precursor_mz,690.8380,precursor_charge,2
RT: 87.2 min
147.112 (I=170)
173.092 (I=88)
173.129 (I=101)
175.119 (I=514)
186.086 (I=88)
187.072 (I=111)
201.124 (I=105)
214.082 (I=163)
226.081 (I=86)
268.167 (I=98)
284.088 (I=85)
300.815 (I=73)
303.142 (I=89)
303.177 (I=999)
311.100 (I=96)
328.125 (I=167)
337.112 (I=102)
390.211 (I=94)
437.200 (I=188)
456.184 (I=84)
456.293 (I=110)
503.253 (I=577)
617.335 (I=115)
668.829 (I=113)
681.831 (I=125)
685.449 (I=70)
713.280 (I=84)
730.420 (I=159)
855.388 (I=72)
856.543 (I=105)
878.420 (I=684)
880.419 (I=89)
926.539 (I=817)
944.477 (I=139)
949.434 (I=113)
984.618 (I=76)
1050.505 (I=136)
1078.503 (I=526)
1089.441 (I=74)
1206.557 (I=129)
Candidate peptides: unknown

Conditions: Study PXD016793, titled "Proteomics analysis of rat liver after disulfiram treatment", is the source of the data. organism=Rattus norvegicus. Experimental condition: strain: Sprague-Dawley; material: liver; treatment: none (standard diet alone); dose: 0 mg/kg body weight; medium: standard diet; time: 12 weeks. Peptides were generated by digestion with trypsin. Setup: Q Exactive, HCD.